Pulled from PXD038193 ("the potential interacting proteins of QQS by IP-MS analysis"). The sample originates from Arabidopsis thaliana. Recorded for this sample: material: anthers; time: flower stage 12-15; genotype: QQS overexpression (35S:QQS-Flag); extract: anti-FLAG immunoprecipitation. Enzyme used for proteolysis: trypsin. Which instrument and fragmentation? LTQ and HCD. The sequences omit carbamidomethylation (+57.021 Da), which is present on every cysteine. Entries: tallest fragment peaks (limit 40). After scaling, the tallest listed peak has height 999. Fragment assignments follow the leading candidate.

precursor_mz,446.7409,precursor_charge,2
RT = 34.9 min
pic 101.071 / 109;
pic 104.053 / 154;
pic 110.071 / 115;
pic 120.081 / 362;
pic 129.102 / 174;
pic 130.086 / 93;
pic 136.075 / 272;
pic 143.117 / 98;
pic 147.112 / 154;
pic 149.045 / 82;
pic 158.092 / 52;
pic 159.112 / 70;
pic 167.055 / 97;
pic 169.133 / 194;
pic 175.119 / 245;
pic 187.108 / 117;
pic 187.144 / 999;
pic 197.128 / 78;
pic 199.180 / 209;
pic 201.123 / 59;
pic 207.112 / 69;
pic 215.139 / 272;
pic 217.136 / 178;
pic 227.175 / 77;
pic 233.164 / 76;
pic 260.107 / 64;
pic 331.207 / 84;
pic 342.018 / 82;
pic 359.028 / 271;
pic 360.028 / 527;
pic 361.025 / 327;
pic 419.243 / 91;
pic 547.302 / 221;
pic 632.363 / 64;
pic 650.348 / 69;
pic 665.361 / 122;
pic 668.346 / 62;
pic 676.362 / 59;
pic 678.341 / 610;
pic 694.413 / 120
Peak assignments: 175.119 [y1 +R], 419.243 [y3 +ML], 547.302 [y4 +Q], 678.341 [y5 +M], 215.139 [b2 +TL], 158.092 [y1-NH3], 197.128 [b2-H2O], 187.144 [a2], 101.071 [Imm-Q], 104.053 [Imm-M]
Proposed sequence: TLMQMLR (confidence 0.95)
Mods: none; Molecular formula: C37H69N11O10S2; Precursor error: +0.2 ppm; Backbone bonds with an ion: 4 of 6; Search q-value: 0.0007; Neutral mass: 891.467 Da; Residues the ladder does not order: T1-L2, M5-L6